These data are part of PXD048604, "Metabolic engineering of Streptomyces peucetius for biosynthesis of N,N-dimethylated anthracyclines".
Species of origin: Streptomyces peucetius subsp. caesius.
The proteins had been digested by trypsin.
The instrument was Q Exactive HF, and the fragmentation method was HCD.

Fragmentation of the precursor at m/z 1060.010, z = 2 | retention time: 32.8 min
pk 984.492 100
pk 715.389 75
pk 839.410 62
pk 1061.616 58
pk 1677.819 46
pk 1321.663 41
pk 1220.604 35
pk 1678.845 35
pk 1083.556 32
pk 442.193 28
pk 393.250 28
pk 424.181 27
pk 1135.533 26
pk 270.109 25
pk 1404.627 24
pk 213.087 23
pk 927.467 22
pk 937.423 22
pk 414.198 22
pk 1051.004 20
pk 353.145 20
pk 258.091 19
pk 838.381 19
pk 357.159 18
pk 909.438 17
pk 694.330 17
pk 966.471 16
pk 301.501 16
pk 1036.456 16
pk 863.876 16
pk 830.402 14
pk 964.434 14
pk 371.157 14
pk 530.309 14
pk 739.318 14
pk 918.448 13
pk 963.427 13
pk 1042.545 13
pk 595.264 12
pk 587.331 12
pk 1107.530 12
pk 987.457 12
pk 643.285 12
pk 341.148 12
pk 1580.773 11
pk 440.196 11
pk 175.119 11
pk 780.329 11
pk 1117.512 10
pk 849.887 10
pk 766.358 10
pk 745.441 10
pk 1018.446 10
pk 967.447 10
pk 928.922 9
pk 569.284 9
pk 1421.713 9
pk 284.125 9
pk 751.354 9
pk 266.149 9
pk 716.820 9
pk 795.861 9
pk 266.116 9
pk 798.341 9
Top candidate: APDGTPC(cam)VTHVGPDGAGHFVK
How sure: 99%
Molecular formula: C92H139N27O29S
Calculated monoisotopic mass: 2117.9953 Da
Intensity explained: 74%
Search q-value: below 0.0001
Source protein: 6-phosphogluconate dehydrogenase, decarboxylating (gndA, A0ABY6IFW0)
Protein positions: 165-185
Organism: Streptomyces peucetius
Measured neutral mass: 2118.005 Da
Identified fragments: y3 at 393.250, y4 at 530.309, y5 at 587.331, y7 at 715.389, y8 at 830.402, y9 at 927.467, y10 at 984.492, y11 at 1083.556, y12 at 1220.604, y13 at 1321.663, y15 at 1580.773, y16 at 1677.819, y16²⁺ at 839.410, y18²⁺ at 918.448, b3 at 284.125, b4 at 341.148, b5 at 442.193, b8 at 798.341, b10 at 1036.456, b11 at 1135.533, b14 at 1404.627, b18²⁺ at 863.876, b19²⁺ at 937.423, y10-H2O at 966.471, y10-NH3 at 967.447, y18-H2O²⁺ at 909.438, b3-H2O at 266.116, b5-H2O at 424.181, b8-H2O at 780.329, b10-H2O at 1018.446, b11-H2O at 1117.512, a5 at 414.198, a11 at 1107.530, precursor-H2O²⁺ at 1051.004, internal PD at 213.087, internal PC(cam) at 258.091, internal PDG at 270.109, internal PC(cam)V at 357.159, internal PDGT at 371.157, internal PC(cam)VTH at 595.264, internal PC(cam)VTHV at 694.330